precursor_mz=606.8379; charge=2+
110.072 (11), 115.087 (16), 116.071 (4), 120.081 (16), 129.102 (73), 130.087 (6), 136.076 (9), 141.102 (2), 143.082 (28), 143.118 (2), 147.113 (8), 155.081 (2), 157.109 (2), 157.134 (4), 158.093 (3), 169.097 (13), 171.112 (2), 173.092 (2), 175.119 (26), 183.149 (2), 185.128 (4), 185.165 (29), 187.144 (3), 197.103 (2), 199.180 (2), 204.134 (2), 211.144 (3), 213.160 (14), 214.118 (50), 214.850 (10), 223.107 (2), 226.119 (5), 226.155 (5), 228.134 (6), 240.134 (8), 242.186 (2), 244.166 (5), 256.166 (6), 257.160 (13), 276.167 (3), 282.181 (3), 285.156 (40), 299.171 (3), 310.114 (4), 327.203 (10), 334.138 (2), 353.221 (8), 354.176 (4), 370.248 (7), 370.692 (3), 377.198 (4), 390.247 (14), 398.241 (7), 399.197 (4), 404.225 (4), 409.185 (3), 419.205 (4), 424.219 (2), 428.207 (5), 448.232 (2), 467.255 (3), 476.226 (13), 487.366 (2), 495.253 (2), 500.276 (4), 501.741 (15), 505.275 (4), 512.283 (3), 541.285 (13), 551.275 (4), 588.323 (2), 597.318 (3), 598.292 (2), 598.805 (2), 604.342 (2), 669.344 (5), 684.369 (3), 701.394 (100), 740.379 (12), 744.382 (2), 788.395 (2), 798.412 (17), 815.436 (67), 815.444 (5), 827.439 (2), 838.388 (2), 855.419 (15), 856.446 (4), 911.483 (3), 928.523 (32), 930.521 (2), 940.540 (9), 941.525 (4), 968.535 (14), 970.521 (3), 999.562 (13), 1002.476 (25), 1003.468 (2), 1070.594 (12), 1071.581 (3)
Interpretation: AAAALNPVDSKR [near certain]
Modified residues: none | Elemental formula: C51H89N17O17 | Explained intensity: 51% | Cleavages seen: 9 of 11 | Protein match: Enoyl reductase (ER) domain-containing protein (LOC100825430, I1I6Q9) | Residues: 111-122 | Protein's organism: Brachypodium distachyon
Identified fragments: {"175.119": "y1", "390.247": "y3", "505.275": "y4", "604.342": "y5", "701.394": "y6", "815.436": "y7", "928.523": "y8", "999.562": "y9", "1070.594": "y10", "143.082": "b2", "214.118": "b3", "285.156": "b4", "398.241": "b5", "512.283": "b6", "157.109": "y1-H2O", "158.093": "y1-NH3", "684.369": "y6-NH3", "798.412": "y7-NH3", "495.253": "b6-NH3", "115.087": "a2", "257.160": "a4", "370.248": "a5", "157.134": "int. AL-CO", "185.128": "int. AL", "228.134": "int. LN", "256.166": "int. AAL", "299.171": "int. ALN", "327.203": "int. AAAL"}

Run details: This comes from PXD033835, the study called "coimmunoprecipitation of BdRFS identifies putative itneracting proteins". The material is from Brachypodium distachyon. The sample: material: leaf; health: healthy; extract: co-immunoprecipitation eluate, in-gel trypsin digest. Proteolytic enzyme: trypsin. The instrument used was Q Exactive HF. Fragment m/z values are singly charged equivalents where a charge could be assigned, and as recorded otherwise.